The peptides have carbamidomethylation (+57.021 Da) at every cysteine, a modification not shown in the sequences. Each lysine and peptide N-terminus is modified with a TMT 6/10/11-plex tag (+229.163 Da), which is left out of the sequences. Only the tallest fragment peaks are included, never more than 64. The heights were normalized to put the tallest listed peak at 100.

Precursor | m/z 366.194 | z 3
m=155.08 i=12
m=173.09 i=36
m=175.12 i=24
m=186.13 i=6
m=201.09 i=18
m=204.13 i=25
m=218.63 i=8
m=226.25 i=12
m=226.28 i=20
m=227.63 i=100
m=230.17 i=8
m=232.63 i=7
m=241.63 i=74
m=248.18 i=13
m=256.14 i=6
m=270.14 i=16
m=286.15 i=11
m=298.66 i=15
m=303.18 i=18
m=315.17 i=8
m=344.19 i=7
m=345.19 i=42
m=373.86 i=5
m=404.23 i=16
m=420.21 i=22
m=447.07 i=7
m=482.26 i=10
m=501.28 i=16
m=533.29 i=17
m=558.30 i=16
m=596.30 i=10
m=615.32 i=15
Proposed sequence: DHGGPTQR
Probability correct: 99%
Not ruled out: none found
Modified residues: only the fixed ones; Chemical formula: C42[13C]4H74N15[15N]O15; Protein's organism: Homo sapiens; Neutral mass: 1095.560 Da; Order taken from the database: none
Peak annotations: 175.12 y1+, 303.18 y2+, 404.23 y3+, 501.28 y4+, 558.30 y5+, 615.32 y6+, 345.19 b1+, 482.26 b2+, 241.63 b2++, 270.14 b3++, 596.30 b4+, 298.66 b4++, 286.15 y2-NH3+, 232.63 b2-H2O++, 155.08 int(GP), 230.17 cleaved tag

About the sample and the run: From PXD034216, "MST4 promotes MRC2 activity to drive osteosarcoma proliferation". Organism: Homo sapiens. Experimental condition: strain: SaOS-2; material: osteosarcoma cells; tmt mix: MST4 overexpression and empty vector control, three replicates each. Proteolytic enzyme: trypsin. Fragmentation: HCD; instrument: Orbitrap Fusion.